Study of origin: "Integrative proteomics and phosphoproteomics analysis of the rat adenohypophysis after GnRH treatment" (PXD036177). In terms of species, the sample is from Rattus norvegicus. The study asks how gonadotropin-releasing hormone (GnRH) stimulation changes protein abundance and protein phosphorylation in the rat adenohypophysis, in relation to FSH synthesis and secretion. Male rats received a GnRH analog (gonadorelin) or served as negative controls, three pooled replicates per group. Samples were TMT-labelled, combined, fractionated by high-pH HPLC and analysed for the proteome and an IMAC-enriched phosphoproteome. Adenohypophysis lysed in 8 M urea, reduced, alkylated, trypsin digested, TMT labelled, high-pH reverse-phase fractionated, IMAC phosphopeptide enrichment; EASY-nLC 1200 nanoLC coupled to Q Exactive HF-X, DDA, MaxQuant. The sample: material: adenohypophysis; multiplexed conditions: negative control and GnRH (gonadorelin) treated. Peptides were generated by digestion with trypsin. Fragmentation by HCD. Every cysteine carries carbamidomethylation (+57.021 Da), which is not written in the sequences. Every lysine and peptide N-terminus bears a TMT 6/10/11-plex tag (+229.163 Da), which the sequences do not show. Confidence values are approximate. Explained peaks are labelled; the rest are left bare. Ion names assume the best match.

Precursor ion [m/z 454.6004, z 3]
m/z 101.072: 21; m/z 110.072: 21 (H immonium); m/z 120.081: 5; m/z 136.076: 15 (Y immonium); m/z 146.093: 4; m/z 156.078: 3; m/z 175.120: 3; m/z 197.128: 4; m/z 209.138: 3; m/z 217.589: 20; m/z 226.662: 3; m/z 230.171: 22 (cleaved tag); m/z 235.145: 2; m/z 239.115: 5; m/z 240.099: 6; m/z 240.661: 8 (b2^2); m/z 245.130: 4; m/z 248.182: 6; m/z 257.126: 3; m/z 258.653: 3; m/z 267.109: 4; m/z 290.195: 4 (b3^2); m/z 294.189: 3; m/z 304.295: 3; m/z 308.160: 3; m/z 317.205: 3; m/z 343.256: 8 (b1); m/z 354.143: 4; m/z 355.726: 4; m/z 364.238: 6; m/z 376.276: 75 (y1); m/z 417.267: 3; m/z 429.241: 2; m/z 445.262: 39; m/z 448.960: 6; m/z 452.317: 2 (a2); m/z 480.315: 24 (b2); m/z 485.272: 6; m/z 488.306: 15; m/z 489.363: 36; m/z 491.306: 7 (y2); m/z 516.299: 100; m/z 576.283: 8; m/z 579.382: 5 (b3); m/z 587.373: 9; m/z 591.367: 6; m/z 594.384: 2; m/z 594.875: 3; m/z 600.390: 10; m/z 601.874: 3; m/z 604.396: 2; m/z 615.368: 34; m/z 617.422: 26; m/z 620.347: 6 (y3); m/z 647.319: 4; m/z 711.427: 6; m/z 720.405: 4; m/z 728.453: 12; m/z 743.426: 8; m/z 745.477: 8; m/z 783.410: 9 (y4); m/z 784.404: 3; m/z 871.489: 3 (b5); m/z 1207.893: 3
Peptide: IHVYEDK
Match probability: 99%
Mods: only the fixed ones
Formula: C57[13C]8H102N12[15N]2O17
Theoretical neutral mass: 1360.7756 Da
Error: +2.7 ppm
Share of listed intensity explained: 30%
Backbone bonds with an ion: 6 of 6
Observed mass: 1360.779 Da
Order taken from the database: none
Probable co-eluting peptide: SQAVQQLK (3+, m/z 453.95): 445.262: b2, 489.363: y2, 516.299: b3, 615.368: b4, 617.422: y3, 743.426: b5, 745.477: y4